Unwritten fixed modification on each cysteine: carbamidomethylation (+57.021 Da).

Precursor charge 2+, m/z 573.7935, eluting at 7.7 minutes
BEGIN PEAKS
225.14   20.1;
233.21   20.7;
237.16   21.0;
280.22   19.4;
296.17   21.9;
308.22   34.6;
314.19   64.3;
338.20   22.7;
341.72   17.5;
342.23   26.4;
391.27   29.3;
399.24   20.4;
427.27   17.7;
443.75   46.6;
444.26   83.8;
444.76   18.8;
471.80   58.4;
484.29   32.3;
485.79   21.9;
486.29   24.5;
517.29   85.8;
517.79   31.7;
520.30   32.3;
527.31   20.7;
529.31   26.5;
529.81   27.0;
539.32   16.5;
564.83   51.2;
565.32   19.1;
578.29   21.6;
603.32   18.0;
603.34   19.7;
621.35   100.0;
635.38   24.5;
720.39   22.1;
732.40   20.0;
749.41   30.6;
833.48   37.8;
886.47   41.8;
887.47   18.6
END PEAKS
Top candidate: IFHQHGIHSA (confidence 99%)
Formula: C52H75N17O13
Precursor mass error: -0.5 ppm
Matched intensity: 55%
Cleavages seen: 9 of 9
Protein's organism: Saccharomyces cerevisiae
Neutral mass: 1145.572 Da
Stretches of unproven order: none
Assigned peaks: 314.19 = y3, 427.27 = y4, 484.29 = y5, 621.35 = y6, 749.41 = y7, 886.47 = y8, 443.75 = y8^2+, 517.29 = y9^2+, 720.39 = b6, 833.48 = b7, 485.79 = b8^2+, 529.31 = b9^2+, 296.17 = y3-H2O, 603.34 = y6-H2O, 732.40 = y7-NH3, 233.21 = a2, 635.38 = a5, 564.83 = precursor-H2O^2+, 887.47 = y8 M+1

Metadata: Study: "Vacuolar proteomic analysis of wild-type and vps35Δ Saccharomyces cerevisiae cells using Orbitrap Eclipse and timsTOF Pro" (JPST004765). The sample originates from Saccharomyces cerevisiae. Vacuoles isolated from stationary-phase yeast cells; label-free LC-MS/MS acquired on Orbitrap Eclipse and timsTOF Pro for cross-validation. The sample: strain: BY4741; material: isolated vacuoles; genotype: wild type; time: stationary phase. The peptides result from digestion with trypsin. The fragment scans are low resolution (about ±0.5 m/z).